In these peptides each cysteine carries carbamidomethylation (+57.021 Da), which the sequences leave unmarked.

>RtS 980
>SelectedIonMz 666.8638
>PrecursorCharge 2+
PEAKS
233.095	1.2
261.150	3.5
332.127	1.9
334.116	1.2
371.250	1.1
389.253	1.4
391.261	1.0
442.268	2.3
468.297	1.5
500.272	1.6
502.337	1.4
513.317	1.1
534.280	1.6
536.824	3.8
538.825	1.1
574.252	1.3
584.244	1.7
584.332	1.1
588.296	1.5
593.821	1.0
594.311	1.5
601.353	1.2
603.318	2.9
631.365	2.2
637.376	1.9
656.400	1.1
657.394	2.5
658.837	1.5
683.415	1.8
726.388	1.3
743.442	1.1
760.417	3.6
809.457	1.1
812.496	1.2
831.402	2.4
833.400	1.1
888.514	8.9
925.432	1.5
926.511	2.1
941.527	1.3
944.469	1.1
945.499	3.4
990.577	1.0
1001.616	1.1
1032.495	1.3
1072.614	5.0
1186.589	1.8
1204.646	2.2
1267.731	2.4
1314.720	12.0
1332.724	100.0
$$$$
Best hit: MEALKEELKNK - very strong, 99%
Modified residues: none
Formula: C57H101N15O19S
Error: +0.9 ppm
Protein's organism: Flavobacterium johnsoniae
Order not shown by the fragments: K9-N10
Fragment ions: y3 at 389.253, y4 at 502.337, y5 at 631.365, y6 at 760.417, y7 at 888.514, y8 at 1001.616, y9++ at 536.824, y10++ at 601.353, b3 at 332.127, b7 at 831.402, b8 at 944.469, b10++ at 593.821, a2 at 233.095, precursor at 1332.724

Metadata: Taxonomy: Flavobacterium johnsoniae. Cleaved with trypsin. Which instrument? timsTOF Pro.